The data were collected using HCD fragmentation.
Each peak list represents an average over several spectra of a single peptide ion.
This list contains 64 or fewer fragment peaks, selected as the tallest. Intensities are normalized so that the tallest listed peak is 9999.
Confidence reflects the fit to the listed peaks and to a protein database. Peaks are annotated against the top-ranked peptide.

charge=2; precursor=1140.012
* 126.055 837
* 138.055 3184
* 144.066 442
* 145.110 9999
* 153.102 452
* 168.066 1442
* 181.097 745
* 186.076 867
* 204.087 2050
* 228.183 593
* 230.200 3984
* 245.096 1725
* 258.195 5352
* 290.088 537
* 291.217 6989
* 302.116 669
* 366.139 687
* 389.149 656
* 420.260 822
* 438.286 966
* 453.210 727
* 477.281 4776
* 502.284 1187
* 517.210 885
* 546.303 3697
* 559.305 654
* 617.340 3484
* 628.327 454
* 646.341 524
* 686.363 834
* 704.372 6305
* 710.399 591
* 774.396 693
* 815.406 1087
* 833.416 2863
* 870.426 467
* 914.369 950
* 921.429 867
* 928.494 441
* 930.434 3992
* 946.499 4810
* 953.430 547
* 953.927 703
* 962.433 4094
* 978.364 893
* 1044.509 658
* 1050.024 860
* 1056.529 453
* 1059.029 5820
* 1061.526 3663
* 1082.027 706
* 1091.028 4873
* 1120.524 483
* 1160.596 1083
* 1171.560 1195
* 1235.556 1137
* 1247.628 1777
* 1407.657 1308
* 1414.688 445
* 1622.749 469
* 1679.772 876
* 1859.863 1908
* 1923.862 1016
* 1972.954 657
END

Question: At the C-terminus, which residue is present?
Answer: The residue is lysine (K).

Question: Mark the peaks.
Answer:
- intact tag, 145.11
- a1, 230.20
- internal-PM(ox), 245.10
- b1, 258.20
- y1, 291.22
- internal-PM(ox)G, 302.12
- internal-PM(ox)GS, 389.15
- y2, 420.26
- b3-CH4SO, 438.29
- y3, 477.28
- b3, 502.28
- internal-PM(ox)GSQ, 517.21
- y4-H3PO4, 546.30
- b4, 559.31
- y5-H3PO4, 617.34
- b5-H2O, 628.33
- b5, 646.34
- y6-H3PO4, 704.37
- b6-CH4SO, 710.40
- b6, 774.40
- y7-H3PO4, 833.42
- b7-CH4SO, 870.43
- y7-NH3, 914.37
- y8-H3PO4, 946.50
- y17-H3PO4^2+, 962.43
- b9-CH4SO, 1056.53
- y9-H3PO4, 1061.53
- parent-H3PO4^2+, 1091.03
- b9, 1120.52
- y10-H3PO4, 1160.60
- b10-CH4SO, 1171.56
- b10, 1235.56
- y11-H3PO4, 1247.63
- y12-H3PO4, 1407.66
- y14-H3PO4, 1622.75
- y15-H3PO4, 1679.77
- y17-H3PO4, 1923.86

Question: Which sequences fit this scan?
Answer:
  (itraq4)-LPM(ox)GSQC(cam)SVDLESAS(ph)GEK(itraq4) - 99%

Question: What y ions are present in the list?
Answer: y1, y2 and y3.

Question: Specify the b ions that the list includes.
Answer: b1, b3, b4, b5, b6, b9 and b10.